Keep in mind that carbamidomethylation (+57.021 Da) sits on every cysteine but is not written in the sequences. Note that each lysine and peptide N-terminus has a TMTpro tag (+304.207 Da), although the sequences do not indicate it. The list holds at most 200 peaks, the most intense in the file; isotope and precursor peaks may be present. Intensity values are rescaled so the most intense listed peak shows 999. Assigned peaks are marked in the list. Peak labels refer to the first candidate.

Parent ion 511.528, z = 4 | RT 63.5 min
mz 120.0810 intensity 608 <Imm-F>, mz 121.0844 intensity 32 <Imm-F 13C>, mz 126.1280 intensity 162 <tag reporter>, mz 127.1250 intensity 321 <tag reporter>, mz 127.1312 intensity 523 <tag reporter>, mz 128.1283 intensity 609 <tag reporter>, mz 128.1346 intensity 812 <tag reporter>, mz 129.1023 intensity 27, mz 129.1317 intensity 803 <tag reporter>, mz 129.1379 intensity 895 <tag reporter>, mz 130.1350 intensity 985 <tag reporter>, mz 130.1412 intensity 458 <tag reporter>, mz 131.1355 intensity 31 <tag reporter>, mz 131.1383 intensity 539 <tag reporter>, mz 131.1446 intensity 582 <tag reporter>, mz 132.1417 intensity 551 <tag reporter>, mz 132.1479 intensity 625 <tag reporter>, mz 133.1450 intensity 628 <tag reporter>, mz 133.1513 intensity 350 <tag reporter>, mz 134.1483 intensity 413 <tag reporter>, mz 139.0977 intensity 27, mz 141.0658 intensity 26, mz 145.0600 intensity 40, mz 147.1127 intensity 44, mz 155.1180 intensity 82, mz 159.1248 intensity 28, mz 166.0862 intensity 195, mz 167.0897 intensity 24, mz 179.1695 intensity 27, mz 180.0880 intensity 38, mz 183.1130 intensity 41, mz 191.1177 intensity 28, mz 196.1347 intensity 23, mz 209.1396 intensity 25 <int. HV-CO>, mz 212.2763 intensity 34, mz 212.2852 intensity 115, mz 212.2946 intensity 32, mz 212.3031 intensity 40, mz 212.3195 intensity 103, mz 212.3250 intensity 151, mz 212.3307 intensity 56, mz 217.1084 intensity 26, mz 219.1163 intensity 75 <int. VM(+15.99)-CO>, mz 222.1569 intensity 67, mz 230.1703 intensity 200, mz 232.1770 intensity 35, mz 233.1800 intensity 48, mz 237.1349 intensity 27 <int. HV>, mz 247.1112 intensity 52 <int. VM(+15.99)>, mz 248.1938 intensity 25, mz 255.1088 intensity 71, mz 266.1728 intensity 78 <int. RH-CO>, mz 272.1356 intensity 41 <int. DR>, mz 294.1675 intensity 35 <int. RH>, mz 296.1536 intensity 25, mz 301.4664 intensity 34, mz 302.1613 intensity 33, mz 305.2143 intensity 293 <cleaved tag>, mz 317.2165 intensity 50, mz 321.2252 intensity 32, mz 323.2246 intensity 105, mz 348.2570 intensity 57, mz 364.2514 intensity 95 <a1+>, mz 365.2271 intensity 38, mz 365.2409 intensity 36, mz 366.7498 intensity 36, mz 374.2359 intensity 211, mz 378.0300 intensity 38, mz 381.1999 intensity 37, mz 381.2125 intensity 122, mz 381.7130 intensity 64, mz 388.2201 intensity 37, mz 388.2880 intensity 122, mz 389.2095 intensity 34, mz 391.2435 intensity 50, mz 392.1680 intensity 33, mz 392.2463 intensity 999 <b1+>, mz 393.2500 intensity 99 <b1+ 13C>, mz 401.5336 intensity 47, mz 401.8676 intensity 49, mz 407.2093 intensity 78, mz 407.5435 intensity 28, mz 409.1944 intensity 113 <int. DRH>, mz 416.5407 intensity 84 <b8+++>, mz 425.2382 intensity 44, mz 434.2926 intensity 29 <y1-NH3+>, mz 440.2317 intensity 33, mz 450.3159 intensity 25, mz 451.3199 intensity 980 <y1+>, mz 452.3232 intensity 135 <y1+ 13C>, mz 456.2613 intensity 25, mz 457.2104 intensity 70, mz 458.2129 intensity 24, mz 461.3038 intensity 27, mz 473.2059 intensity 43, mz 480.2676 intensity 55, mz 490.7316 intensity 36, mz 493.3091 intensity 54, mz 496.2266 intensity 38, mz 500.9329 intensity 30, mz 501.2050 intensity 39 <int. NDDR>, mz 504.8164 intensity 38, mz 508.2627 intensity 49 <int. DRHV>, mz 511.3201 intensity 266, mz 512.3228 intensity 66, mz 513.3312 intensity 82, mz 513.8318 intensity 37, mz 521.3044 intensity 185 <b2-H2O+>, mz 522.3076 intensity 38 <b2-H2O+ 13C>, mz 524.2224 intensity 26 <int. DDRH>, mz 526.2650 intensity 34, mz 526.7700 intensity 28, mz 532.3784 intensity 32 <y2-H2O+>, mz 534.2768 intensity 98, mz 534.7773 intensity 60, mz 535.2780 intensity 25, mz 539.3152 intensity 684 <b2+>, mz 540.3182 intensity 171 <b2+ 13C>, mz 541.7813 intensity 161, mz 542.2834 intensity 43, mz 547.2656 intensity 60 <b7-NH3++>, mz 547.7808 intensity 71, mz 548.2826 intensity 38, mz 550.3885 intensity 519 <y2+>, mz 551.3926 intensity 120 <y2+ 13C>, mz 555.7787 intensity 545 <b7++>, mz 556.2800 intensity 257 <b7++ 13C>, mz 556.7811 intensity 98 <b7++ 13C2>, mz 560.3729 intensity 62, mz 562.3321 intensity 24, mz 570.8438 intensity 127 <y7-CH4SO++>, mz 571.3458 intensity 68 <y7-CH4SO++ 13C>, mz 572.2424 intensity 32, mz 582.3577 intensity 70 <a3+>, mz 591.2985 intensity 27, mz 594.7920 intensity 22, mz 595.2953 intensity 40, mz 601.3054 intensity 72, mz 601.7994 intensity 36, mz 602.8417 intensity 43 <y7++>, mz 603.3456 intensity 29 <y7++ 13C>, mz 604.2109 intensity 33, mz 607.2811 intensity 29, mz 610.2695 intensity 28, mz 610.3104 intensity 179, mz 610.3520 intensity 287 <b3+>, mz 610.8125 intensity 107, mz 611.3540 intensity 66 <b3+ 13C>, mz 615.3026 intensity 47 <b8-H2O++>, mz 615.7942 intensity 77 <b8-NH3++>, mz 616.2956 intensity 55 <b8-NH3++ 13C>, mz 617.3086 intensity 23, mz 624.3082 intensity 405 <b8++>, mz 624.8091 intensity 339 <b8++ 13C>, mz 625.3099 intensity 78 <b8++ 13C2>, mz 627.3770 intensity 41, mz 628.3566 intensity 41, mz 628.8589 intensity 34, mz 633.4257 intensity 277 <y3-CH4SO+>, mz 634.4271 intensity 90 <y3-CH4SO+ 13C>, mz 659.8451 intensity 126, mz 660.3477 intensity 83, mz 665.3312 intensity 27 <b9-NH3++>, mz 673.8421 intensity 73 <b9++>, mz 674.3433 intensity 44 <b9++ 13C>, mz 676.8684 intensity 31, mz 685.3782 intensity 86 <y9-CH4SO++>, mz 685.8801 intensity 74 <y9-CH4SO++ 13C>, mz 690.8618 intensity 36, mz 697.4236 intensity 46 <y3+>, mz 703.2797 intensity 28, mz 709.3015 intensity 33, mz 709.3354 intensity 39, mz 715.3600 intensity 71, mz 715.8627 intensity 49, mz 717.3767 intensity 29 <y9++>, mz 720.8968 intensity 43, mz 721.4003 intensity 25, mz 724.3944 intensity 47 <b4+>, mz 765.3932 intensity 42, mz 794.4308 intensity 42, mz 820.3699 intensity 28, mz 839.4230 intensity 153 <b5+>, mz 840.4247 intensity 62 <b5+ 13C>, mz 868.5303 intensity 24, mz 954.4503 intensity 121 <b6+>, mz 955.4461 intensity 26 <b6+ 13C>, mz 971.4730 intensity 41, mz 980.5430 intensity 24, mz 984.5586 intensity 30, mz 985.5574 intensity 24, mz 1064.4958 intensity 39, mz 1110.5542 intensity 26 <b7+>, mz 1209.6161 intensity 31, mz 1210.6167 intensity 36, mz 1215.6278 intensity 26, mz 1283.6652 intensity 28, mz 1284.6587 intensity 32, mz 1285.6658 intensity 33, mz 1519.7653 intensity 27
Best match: SFANDDRHVM(+15.99)VK
Estimated confidence: 0.99
Chemical formula: C76[13C]14H145N21[15N]4O26S
Calculated monoisotopic mass: 2042.0864 Da
Bonds covered: 11 of 11
Protein match: Spermatid perinuclear RNA-binding protein (Strbp, Q91WM1)
Protein positions: 6-17
Protein's organism: Mus musculus
Measured neutral mass: 2042.083 Da
Residues the ladder does not order: none

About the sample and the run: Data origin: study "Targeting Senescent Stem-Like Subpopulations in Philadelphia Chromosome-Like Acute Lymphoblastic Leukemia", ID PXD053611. Organism(s): Mus musculus. Cells were lysed, digested, desalted and labelled with TMT16, then pooled. The pool was separated by high-pH HPLC into 40 fractions concatenated to 20. Phosphopeptides were enriched with TiO2 and analysed on a Q Exactive HF. Recorded for this sample: run type: fraction series; material: leukemia cells from xenograft; health: CRLF2-rearranged Ph-like B-cell acute lymphoblastic leukemia; treatment: ruxolitinib in vivo; extract: TiO2 phosphopeptide enrichment; mixed channels: ruxolitinib 0, 3, 7, 28, 56 days in two xenograft models; fraction: 20. Peptides were produced with trypsin as the protease. Acquisition details: instrument Q Exactive HF, fragmentation HCD.